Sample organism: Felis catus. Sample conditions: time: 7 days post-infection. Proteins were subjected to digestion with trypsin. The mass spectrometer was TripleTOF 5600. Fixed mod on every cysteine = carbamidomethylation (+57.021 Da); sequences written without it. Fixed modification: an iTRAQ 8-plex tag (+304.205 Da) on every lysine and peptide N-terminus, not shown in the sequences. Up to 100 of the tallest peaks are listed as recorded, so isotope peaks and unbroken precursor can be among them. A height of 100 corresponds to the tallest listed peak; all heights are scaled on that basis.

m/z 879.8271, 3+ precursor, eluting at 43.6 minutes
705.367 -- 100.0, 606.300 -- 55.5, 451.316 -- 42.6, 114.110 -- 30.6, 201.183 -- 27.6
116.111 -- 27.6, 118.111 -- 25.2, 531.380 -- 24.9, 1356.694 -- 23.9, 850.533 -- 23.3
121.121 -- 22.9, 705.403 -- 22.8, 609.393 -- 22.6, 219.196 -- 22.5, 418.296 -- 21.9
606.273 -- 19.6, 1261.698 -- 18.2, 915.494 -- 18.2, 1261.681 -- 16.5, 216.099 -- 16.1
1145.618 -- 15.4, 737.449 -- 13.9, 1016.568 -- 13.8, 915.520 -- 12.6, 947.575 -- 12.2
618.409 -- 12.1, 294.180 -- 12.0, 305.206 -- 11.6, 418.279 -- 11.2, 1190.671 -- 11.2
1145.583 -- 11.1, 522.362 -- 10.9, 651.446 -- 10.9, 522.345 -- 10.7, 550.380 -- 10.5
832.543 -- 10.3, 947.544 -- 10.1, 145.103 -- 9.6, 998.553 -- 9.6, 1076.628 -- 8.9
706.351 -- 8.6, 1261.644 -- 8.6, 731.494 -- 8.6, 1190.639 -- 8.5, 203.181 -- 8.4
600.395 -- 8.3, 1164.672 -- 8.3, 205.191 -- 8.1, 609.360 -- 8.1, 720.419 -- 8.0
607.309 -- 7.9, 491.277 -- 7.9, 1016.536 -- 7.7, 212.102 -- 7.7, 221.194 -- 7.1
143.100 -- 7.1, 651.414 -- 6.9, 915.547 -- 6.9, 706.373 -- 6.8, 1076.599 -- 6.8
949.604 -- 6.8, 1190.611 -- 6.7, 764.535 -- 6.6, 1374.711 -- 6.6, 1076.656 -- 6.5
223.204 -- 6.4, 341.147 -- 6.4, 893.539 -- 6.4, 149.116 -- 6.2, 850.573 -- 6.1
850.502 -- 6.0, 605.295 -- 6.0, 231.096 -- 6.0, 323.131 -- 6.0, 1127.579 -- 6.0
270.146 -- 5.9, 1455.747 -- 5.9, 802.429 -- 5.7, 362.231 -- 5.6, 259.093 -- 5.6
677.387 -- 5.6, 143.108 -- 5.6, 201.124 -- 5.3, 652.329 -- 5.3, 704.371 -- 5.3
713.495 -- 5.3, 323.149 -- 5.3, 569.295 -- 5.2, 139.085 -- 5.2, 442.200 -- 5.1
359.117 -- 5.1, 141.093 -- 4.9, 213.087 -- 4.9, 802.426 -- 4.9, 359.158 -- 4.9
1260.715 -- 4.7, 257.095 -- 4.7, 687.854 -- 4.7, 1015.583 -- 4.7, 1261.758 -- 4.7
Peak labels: 451.32 (y1); 522.36 (y2); 609.39 (y3); 737.45 (y4); 850.53 (y5); 949.60 (y6); 1164.67 (y8); 362.23 (b1); 491.28 (b2); 606.30 (b3); 705.37 (b4); 802.43 (b5); 915.52 (b6); 1016.57 (b7); 1145.58 (b8); 1374.71 (b10); 720.42 (y4-NH3); 998.55 (b7-H2O); 1127.58 (b8-H2O); 1356.69 (b10-H2O); 1455.75 (b11-H2O); 341.15 (internal TEQ-H2O); 359.16 (internal TEQ); 569.30 (internal PLTEQ); 114.11 (reporter); 116.11 (reporter); 118.11 (reporter); 121.12 (reporter); 607.31 (b3 isotope); 706.37 (b4 isotope)
Sequence: GEDVPLTEQTVSQVLQSAK, 99%
Chemical formula: C100[13C]14H193N29[15N]2O39; Calculated monoisotopic mass: 2636.4482 Da; Precursor error: +4.3 ppm; Matched intensity: 45%; Bond coverage: 16 of 18; Source protein: Coatomer subunit zeta (COPZ1, A0ABI7ZVG9); Position in protein: 182-200; Organism: Felis catus; Neutral mass: 2636.459 Da; Stretches of unproven order: Q9-T10, S12-Q13